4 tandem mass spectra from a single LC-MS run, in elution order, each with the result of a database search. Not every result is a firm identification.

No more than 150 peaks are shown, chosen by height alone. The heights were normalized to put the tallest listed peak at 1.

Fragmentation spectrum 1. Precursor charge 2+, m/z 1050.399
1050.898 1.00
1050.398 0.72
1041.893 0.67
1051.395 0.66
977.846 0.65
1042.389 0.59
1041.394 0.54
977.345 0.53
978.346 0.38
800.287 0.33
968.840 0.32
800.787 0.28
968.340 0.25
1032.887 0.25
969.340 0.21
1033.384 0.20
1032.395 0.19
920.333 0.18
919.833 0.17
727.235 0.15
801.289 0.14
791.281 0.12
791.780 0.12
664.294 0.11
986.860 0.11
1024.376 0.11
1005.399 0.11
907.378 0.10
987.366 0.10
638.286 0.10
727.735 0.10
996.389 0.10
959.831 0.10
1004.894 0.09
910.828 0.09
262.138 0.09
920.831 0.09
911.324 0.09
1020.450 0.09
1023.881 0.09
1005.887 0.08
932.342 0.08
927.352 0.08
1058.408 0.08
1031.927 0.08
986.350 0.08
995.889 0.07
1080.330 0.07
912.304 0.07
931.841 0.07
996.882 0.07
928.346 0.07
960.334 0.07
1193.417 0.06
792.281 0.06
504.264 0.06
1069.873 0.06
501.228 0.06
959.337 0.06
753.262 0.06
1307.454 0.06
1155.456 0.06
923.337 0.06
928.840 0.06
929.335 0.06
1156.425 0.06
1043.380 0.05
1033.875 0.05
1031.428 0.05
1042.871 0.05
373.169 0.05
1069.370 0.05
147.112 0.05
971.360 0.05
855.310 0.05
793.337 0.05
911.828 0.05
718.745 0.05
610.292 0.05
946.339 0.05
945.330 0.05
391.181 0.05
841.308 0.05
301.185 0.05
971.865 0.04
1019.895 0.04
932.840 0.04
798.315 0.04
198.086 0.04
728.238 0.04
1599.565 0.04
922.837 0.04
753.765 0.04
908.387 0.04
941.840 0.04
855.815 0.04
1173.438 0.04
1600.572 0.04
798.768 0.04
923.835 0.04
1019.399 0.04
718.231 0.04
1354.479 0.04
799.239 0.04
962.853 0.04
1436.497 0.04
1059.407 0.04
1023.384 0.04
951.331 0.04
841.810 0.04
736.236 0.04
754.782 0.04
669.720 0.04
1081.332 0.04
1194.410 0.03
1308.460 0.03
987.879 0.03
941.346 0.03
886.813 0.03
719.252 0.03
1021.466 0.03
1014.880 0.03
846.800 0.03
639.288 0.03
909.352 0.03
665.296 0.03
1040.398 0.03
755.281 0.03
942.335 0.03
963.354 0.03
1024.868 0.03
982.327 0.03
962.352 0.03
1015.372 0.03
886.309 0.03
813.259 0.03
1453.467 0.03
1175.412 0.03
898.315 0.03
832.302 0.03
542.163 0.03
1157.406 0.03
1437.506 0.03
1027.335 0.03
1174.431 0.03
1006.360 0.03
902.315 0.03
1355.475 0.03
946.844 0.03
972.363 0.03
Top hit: ASGLGDHC(+57.02)EDINEC(+57.02)LEDK, carrying a potassium ion in place of a proton (+37.956 Da) at an undetermined site
Estimated confidence: probable, 90%
Peak labels: 147.112 [y1], 262.138 [y2], 391.181 [y3], 504.264 [y4], 664.294 [y5], 793.337 [y6], 907.378 [y7], 1020.450 [y8], 1173.438 [y9], 1599.565 [y12], 800.287 [y12^2], 886.309 [y14^2], 971.360 [y16^2], 1014.880 [y17^2], 501.228 [b6], 638.286 [b7], 798.315 [b8], 927.352 [b9], 1080.330 [b10], 1193.417 [b11], 1307.454 [b12], 1436.497 [b13], 718.745 [b13^2], 798.768 [b14^2], 855.310 [b15^2], 919.833 [b16^2], 977.345 [b17^2], 373.169 [y3-18], 1156.425 [y9-17], 791.281 [y12-18^2], 962.352 [y16-18^2], 1006.360 [y17-17^2], 198.086 [b3-18], 909.352 [b9-18], 1175.412 [b11-18], 846.800 [b15-17^2], 910.828 [b16-18^2], 968.340 [b17-18^2], 610.292 [a7], 1041.394 [prec-18^2], 1050.398 [prec^2], 542.163 [int. DHC(+57.02)E], 639.288 [b7 M+1], 665.296 [y5 M+1], 719.252 [b13^2 M+1], 791.780 [y12-18^2 M+1], 792.281 [y12-18^2 M+2], 800.787 [y12^2 M+1], 801.289 [y12^2 M+2], 855.815 [b15^2 M+1], 886.813 [y14^2 M+1], 908.387 [y7 M+1], 911.324 [b16-18^2 M+1], 911.828 [b16-18^2 M+2], 920.333 [b16^2 M+1], 920.831 [b16^2 M+2], 962.853 [y16-18^2 M+1], 963.354 [y16-18^2 M+2], 968.840 [b17-18^2 M+1], 969.340 [b17-18^2 M+2], 971.865 [y16^2 M+1], 972.363 [y16^2 M+2], 977.846 [b17^2 M+1], 978.346 [b17^2 M+2], 1041.893 [prec-18^2 M+1], 1042.389 [prec-18^2 M+2], 1050.898 [prec^2 M+1], 1051.395 [prec^2 M+2], 1081.332 [b10 M+1], 1194.410 [b11 M+1], 1308.460 [b12 M+1], 1437.506 [b13 M+1], 1600.572 [y12 M+1]

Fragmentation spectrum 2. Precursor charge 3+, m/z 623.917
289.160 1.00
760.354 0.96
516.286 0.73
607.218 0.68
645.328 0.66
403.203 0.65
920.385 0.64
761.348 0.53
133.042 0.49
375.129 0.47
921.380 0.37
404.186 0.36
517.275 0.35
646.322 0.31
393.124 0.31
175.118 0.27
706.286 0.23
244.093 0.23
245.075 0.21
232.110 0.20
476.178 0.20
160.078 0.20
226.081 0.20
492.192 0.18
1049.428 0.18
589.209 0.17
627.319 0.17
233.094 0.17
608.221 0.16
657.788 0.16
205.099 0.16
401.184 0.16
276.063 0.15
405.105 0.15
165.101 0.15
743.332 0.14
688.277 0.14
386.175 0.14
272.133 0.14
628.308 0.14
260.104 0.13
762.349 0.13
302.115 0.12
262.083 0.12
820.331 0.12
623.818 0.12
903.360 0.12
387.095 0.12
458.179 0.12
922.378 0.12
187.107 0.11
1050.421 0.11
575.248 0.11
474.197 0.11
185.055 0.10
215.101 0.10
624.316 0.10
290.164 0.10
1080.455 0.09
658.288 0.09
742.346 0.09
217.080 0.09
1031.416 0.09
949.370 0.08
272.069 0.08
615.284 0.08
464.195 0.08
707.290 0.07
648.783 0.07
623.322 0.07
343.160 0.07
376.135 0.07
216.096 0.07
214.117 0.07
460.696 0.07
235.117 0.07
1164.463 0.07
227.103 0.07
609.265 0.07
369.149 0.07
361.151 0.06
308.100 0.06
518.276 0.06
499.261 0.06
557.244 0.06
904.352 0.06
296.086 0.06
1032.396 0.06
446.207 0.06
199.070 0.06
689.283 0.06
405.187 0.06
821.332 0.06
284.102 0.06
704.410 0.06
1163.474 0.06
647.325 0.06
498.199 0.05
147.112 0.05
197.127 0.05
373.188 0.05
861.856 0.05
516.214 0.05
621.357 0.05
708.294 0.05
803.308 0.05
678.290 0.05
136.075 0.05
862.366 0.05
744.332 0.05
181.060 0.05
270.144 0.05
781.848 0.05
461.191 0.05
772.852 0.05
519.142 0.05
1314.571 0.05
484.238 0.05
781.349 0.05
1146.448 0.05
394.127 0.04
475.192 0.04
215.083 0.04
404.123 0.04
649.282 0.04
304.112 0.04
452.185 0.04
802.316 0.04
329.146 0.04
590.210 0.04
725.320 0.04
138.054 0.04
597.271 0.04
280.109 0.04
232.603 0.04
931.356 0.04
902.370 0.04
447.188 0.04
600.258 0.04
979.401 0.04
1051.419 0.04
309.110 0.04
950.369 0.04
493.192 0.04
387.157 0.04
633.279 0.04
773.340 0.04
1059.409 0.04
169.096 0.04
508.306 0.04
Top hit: MTC(+57.02)VDVNEC(+57.02)DELNNR at M+1
Estimated confidence: probable, 85%
Peak labels: 175.118 [y1], 289.160 [y2], 403.203 [y3], 516.286 [y4], 645.328 [y5], 760.354 [y6], 920.385 [y7], 460.696 [y7^2], 1049.428 [y8], 1163.474 [y9], 233.094 [b2], 393.124 [b3], 492.192 [b4], 607.218 [b5], 706.286 [b6], 820.331 [b7], 949.370 [b8], 272.133 [y2-17], 386.175 [y3-17], 499.261 [y4-17], 627.319 [y5-18], 742.346 [y6-18], 743.332 [y6-17], 902.370 [y7-18], 903.360 [y7-17], 452.185 [y7-17^2], 1031.416 [y8-18], 1032.396 [y8-17], 516.214 [y8-18^2], 1146.448 [y9-17], 215.083 [b2-18], 589.209 [b5-18], 688.277 [b6-18], 802.316 [b7-18], 803.308 [b7-17], 931.356 [b8-18], 205.099 [a2], 464.195 [a4], 678.290 [a6], 921.380 [a8], 187.107 [int. VD-28], 214.117 [int. VN], 215.101 [int. VD], 216.096 [int. NE-28], 217.080 [int. DE-28], 226.081 [int. NE-18], 232.110 [int. C(+57.02)V-28], 244.093 [int. NE], 245.075 [int. DE], 260.104 [int. C(+57.02)V], 262.083 [int. TC(+57.02)], 276.063 [int. C(+57.02)D], 329.146 [int. DVN], 343.160 [int. VNE], 361.151 [int. TC(+57.02)V], 375.129 [int. C(+57.02)VD], 387.095 [int. EC(+57.02)D-18], 404.123 [int. NEC(+57.02)], 405.105 [int. EC(+57.02)D], 474.197 [int. C(+57.02)VDV], 476.178 [int. TC(+57.02)VD], 133.042 [immonium C(cam)], 290.164 [y2 M+1], 376.135 [int. C(+57.02)VD M+1], 394.127 [b3 M+1], 493.192 [b4 M+1], 590.210 [b5-18 M+1], 608.221 [b5 M+1], 689.283 [b6-18 M+1], 707.290 [b6 M+1], 708.294 [b6 M+2], 744.332 [y6-17 M+1], 821.332 [b7 M+1], 922.378 [a8 M+1], 950.369 [b8 M+1]

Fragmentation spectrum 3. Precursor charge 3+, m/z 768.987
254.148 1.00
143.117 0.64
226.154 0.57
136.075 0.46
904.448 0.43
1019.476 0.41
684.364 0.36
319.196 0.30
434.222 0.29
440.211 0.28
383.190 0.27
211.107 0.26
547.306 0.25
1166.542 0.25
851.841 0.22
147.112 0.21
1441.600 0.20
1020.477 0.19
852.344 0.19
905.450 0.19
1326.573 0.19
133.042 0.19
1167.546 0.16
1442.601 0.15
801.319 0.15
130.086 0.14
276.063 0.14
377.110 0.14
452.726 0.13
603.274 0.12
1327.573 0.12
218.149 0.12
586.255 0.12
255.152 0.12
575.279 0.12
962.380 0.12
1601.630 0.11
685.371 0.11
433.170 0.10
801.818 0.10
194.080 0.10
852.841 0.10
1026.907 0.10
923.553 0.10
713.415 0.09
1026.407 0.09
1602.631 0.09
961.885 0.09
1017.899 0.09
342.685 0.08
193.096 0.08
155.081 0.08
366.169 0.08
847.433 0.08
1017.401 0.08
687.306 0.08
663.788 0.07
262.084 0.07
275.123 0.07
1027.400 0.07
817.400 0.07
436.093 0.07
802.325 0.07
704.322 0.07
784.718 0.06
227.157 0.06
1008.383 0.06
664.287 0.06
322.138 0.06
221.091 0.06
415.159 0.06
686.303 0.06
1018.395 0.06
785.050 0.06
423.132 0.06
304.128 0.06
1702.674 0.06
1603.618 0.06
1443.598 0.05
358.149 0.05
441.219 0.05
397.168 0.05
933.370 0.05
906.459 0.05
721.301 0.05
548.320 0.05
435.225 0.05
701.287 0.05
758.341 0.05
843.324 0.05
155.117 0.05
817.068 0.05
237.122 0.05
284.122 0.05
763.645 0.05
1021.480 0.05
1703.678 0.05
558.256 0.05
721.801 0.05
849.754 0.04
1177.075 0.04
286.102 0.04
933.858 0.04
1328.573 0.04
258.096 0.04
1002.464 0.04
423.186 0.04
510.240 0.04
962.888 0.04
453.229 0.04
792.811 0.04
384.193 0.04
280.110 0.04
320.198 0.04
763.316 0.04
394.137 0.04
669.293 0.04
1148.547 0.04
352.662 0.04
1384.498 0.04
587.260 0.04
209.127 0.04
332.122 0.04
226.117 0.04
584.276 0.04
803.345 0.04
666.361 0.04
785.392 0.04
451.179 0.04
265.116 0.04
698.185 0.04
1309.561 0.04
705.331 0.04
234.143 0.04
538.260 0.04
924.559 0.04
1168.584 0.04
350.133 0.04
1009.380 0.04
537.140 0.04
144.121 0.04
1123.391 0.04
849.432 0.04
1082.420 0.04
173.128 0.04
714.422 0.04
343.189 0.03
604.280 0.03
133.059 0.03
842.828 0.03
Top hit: (+26.02)-VQEGYTC(+57.02)DC(+57.02)FDGYHLDTAK
Estimated confidence: probable, 85%
Peak labels: 147.112 [y1], 218.149 [y2], 319.196 [y3], 434.222 [y4], 547.306 [y5], 684.364 [y6], 342.685 [y6^2], 847.433 [y7], 904.448 [y8], 452.726 [y8^2], 1019.476 [y9], 510.240 [y9^2], 1166.542 [y10], 1326.573 [y11], 663.788 [y11^2], 1441.600 [y12], 721.301 [y12^2], 1601.630 [y13], 801.319 [y13^2], 1702.674 [y14], 851.841 [y14^2], 933.370 [y15^2], 961.885 [y16^2], 1026.407 [y17^2], 254.148 [b2], 383.190 [b3], 440.211 [b4], 603.274 [b5], 704.322 [b6], 130.086 [y1-17], 792.811 [y13-17^2], 842.828 [y14-18^2], 843.324 [y14-17^2], 1017.401 [y17-18^2], 237.122 [b2-17], 423.186 [b4-17], 226.154 [a2], 575.279 [a5], 763.316 [prec-17^3], 193.096 [int. GY-28], 221.091 [int. GY], 262.084 [int. TC(+57.02)], 265.116 [int. YT], 276.063 [int. C(+57.02)D], 304.128 [int. GYT-18], 322.138 [int. GYT], 332.122 [int. EGY-18], 350.133 [int. EGY], 358.149 [int. GYH], 377.110 [int. TC(+57.02)D], 423.132 [int. DC(+57.02)F], 436.093 [int. C(+57.02)DC(+57.02)], 451.179 [int. EGYT], 537.140 [int. TC(+57.02)DC(+57.02)], 133.042 [immonium C(cam)], 136.075 [immonium Y], 227.157 [a2 M+1], 255.152 [b2 M+1], 320.198 [y3 M+1], 343.189 [y6^2 M+1], 384.193 [b3 M+1], 435.225 [y4 M+1], 441.219 [b4 M+1], 453.229 [y8^2 M+1], 604.280 [b5 M+1], 664.287 [y11^2 M+1], 685.371 [y6 M+1], 705.331 [b6 M+1], 721.801 [y12^2 M+1], 763.645 [prec-17^3 M+1], 801.818 [y13^2 M+1], 802.325 [y13^2 M+2], 852.344 [y14^2 M+1], 852.841 [y14^2 M+2], 905.450 [y8 M+1], 906.459 [y8 M+2], 962.380 [y16^2 M+1], 962.888 [y16^2 M+2], 1017.899 [y17-18^2 M+1], 1018.395 [y17-18^2 M+2], 1020.477 [y9 M+1], 1021.480 [y9 M+2], 1026.907 [y17^2 M+1], 1027.400 [y17^2 M+2], 1167.546 [y10 M+1], 1327.573 [y11 M+1], 1328.573 [y11 M+2], 1442.601 [y12 M+1], 1443.598 [y12 M+2], 1602.631 [y13 M+1], 1703.678 [y14 M+1]

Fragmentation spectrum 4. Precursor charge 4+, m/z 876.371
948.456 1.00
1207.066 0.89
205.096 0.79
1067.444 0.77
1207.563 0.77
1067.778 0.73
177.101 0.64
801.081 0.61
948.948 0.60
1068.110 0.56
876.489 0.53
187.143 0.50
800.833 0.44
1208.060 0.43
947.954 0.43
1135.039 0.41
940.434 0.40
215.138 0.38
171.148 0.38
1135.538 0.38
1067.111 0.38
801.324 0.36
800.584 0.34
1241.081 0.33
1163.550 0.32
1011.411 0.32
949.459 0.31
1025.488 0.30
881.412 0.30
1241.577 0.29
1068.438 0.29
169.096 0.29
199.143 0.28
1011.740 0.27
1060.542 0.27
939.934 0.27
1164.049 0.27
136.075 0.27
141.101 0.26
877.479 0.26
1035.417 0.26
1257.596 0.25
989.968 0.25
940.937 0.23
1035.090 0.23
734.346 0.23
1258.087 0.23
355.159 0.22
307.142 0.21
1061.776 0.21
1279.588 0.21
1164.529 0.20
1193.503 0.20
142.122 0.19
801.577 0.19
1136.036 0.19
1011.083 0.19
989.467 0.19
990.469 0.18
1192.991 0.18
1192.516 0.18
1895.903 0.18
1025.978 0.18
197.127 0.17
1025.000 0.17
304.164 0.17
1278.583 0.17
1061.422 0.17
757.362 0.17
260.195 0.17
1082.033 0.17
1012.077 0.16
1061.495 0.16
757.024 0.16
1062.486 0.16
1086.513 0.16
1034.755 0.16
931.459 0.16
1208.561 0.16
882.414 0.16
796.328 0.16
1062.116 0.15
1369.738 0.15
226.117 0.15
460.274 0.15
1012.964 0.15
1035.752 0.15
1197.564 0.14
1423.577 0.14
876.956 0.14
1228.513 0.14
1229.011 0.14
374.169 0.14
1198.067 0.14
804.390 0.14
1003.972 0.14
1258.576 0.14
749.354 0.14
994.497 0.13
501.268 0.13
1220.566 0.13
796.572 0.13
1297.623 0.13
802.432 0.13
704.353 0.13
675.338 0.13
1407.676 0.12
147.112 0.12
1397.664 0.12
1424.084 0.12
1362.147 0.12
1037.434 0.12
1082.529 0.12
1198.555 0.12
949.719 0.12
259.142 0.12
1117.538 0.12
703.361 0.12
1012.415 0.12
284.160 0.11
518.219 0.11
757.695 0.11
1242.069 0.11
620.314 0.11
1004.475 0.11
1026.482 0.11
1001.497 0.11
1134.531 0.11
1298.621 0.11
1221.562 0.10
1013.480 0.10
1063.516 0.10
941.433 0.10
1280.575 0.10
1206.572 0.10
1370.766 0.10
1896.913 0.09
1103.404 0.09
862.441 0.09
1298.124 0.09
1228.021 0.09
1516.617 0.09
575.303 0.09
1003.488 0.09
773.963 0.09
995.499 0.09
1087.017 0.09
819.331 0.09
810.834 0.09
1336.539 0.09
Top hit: GFVPAGESSSEAGGENYKDADEC(+57.02)LLFGQEIC(+57.02)K, carrying a potassium ion in place of a proton (+37.956 Da) at an undetermined site
Estimated confidence: uncertain, 40%
Peak labels: 147.112 [y1], 307.142 [y2], 734.346 [y6], 881.412 [y7], 994.497 [y8], 810.834 [y13^2], 1228.021 [y21^2], 1011.083 [y27^3], 1034.755 [y28^3], 1067.111 [y29^3], 800.584 [y29^4], 205.096 [b2], 304.164 [b3], 177.101 [a2], 136.075 [immonium Y], 800.833 [y29^4 M+1], 801.081 [y29^4 M+2], 801.324 [y29^4 M+3], 882.414 [y7 M+1], 995.499 [y8 M+1], 1011.411 [y27^3 M+1], 1011.740 [y27^3 M+2], 1012.077 [y27^3 M+3], 1035.090 [y28^3 M+1], 1035.417 [y28^3 M+2], 1035.752 [y28^3 M+3], 1067.444 [y29^3 M+1], 1067.778 [y29^3 M+2], 1068.110 [y29^3 M+3], 1228.513 [y21^2 M+1], 1229.011 [y21^2 M+2]

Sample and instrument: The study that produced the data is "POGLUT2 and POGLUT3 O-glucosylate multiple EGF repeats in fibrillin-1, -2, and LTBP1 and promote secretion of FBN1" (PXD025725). The analysed material came from Homo sapiens. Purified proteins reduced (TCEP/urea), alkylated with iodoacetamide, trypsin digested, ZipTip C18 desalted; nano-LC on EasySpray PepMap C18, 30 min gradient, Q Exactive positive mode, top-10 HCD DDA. Sample details: strain: HEK293T; material: recombinant protein purified from conditioned medium; genotype: wild type; protein: LTBP1. Digest: trypsin. Fragmentation by HCD; spectra measured on Q Exactive.